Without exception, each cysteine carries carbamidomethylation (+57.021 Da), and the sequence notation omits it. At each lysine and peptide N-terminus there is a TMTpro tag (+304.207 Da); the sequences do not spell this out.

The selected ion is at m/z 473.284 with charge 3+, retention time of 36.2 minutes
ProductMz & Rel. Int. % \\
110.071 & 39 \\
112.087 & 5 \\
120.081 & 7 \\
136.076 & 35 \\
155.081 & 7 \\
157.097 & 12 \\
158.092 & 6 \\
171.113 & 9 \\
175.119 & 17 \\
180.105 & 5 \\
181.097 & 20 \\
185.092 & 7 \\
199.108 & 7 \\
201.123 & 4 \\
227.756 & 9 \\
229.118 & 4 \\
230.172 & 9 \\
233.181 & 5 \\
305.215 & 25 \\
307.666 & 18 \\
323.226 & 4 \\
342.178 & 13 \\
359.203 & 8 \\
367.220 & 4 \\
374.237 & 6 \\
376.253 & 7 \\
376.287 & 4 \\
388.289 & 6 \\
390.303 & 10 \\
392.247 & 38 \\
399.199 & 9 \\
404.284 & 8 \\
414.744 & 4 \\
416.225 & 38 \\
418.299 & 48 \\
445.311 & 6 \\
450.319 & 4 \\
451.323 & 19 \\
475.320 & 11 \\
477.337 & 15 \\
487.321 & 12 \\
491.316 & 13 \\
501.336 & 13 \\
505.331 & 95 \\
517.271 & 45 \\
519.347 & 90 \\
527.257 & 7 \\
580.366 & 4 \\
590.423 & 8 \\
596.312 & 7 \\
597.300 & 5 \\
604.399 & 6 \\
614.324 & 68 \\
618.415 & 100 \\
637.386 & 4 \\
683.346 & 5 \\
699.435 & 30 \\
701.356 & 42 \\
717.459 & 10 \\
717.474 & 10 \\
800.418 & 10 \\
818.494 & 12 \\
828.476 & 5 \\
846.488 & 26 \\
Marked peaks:
y1 175.119
y3 359.203
y3(2+) 180.105
y4 416.225
y5 517.271
y6 614.324
y6(2+) 307.666
y7 701.356
y8 800.418
b1 392.247
b2 505.331
b3 618.415
y1-NH3 158.092
y3-NH3 342.178
y4-NH3 399.199
y6-H2O 596.312
y6-NH3 597.300
y7-H2O 683.346
b2-H2O 487.321
a2 477.337
a3 590.423
int(GP) 155.081
int(SP-CO) 157.097
int(PT-CO) 171.113
int(PT-H2O) 181.097
int(SP) 185.092
int(PT) 199.108
imm R-NH3 112.087
whole tag 305.215
Match: SILVSPTGPSR, probability 0.99
Chemical formula: C56[13C]7H109N15[15N]2O19; Theoretical neutral mass: 1416.8261 Da; Intensity explained: 57%; Source protein: Ribosomal RNA processing protein 1 homolog B (RRP1B, Q14684); Protein positions: 702-712; Protein's organism: Homo sapiens; Order not fixed by the main ion series: P9-S10

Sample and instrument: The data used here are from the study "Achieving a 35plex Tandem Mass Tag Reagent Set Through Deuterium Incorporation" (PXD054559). The origin of the sample is Homo sapiens. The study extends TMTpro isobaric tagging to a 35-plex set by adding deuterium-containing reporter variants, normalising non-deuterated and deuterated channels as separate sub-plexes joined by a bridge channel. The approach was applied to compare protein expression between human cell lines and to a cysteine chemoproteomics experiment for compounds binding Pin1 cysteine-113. The sample: material: cells. Proteins were digested with trypsin. The peptide ions were fragmented by HCD.